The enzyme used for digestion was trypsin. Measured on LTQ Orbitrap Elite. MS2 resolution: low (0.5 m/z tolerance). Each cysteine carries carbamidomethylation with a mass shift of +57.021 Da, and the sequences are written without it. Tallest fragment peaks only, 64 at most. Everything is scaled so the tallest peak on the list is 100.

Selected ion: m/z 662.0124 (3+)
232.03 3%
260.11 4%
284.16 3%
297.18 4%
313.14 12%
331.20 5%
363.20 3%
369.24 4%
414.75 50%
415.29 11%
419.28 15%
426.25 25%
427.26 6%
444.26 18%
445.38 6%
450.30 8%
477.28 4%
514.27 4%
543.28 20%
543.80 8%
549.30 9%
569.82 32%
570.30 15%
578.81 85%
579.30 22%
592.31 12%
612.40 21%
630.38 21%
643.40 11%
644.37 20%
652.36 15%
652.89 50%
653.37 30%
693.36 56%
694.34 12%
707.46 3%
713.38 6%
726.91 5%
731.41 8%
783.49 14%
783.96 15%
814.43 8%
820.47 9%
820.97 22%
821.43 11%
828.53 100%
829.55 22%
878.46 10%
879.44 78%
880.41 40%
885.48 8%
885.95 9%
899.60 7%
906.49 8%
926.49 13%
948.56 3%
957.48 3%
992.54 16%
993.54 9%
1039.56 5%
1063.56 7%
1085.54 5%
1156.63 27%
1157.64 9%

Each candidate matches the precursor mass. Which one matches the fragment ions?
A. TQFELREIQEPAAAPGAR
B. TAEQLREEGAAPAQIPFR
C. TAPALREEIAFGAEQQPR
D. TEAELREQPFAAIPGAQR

Answer B: TAEQLREEGAAPAQIPFR.

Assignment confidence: 99%
Annotated peaks: 828.53 -> y7; 578.81 -> y11(2+) or b11(2+); 414.75 -> b7(2+) or y7(2+); 569.82 -> b11-H2O(2+) or y11-H2O(2+); 1156.63 -> y11 or b11; 829.55 -> y7 M+1; 543.28 -> b5 or b10(2+); 419.28 -> y3; 783.49 -> b15(2+); 643.40 -> y12(2+) or y5-NH3; 731.41 -> y6; 450.30 -> y8(2+); 906.49 -> y16(2+); 899.60 -> y8; 1085.54 -> b10; 726.91 -> b14(2+); 957.48 -> b8; 284.16 -> b3-H2O